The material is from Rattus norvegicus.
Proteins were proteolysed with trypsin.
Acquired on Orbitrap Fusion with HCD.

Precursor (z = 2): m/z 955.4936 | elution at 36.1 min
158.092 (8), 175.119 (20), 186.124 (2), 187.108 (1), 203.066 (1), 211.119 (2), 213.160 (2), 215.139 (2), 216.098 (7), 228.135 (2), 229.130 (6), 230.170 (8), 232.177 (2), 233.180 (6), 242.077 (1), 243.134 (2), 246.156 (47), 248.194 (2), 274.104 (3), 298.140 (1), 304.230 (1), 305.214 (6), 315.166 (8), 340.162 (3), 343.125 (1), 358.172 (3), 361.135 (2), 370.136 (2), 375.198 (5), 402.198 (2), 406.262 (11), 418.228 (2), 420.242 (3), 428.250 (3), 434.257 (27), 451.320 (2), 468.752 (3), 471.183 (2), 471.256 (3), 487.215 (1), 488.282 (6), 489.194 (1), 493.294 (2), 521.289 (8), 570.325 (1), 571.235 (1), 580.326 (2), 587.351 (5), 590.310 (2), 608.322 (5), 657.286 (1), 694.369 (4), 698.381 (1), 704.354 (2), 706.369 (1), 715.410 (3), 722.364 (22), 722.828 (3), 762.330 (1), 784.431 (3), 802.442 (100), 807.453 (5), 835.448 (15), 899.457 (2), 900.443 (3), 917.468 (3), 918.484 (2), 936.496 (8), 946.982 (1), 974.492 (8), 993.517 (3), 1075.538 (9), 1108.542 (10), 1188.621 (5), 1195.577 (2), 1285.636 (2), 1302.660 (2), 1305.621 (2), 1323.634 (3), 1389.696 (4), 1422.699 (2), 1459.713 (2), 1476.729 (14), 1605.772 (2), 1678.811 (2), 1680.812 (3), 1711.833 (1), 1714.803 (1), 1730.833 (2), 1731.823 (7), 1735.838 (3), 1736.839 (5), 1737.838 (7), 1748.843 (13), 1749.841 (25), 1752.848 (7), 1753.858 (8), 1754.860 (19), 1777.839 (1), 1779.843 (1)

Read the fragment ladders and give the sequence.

The neutral mass of the precursor (m/z 955.4936, 2+) is 1908.973 Da.

y ions: C-terminus first, starting mass water plus a proton (19.018):
y1 175.119: +156.101 = R
y2 246.156: +71.037 = A
y3 375.198: +129.042 = E
y4 488.282: +113.084 = L/I
y5 587.351: +99.069 = V
y6 715.410: +128.059 = Q
y7 802.442: +87.032 = S
y8 917.468: +115.026 = D
y9 974.492: +57.024 = G
y10 1075.538: +101.046 = T
y11 1188.621: +113.083 = L/I
y12 1302.660: +114.039 = N
y13 1389.696: +87.036 = S
y14 1476.729: +87.033 = S
Going from the last y ion to the whole peptide (MH+): 433.25 = E with the terminal +304.21

Beginning at a proton (1.007), read the b ions from the N-terminus:
b1 434.257: +433.250 = E with the terminal +304.21
b2 521.289: +87.032 = S
b3 608.322: +87.033 = S
b4 722.364: +114.042 = N
b5 835.448: +113.084 = L/I
b6 936.496: +101.048 = T
b7 993.517: +57.021 = G
b8 1108.542: +115.025 = D
b9 1195.577: +87.035 = S
b10 1323.634: +128.057 = Q
b11 1422.699: +99.065 = V

For the matched peptide, (tmtpro)-ESSNLTGDSQVLEAR, the calculated mass is 1908.971 Da. The steps do not tell L from I, so the letters chosen there are not shown by the ladders.

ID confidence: firm
Fragment ions:
158.092	y1-NH3
175.119	y1
203.066	internal DS
213.160	internal VL
215.139	internal LT
216.098	internal SQ
228.135	internal NL
229.130	y2-NH3
243.134	internal LE
246.156	y2
274.104	internal TGD
305.214	cleaved tag
315.166	internal SNL
358.172	y3-NH3
361.135	internal TGDS
375.198	y3
402.198	internal SSNL
406.262	a1
428.250	internal SQVL
434.257	b1
471.256	y4-NH3
488.282	y4
493.294	a2
521.289	b2
570.325	y5-NH3
580.326	a3
587.351	y5
590.310	b3-H2O
608.322	b3
694.369	a4
698.381	y6-NH3
704.354	b4-H2O
715.410	y6
722.364	b4
784.431	y7-H2O
802.442	y7
807.453	a5
835.448	b5
899.457	y8-H2O
900.443	y8-NH3
917.468	y8
918.484	b6-H2O
936.496	b6
946.982	precursor-NH3 2+
974.492	y9
993.517	b7
1075.538	y10
1108.542	b8
1188.621	y11
1195.577	b9
1285.636	y12-NH3
1302.660	y12
1305.621	b10-H2O
1323.634	b10
1389.696	y13
1422.699	b11
1459.713	y14-NH3
1476.729	y14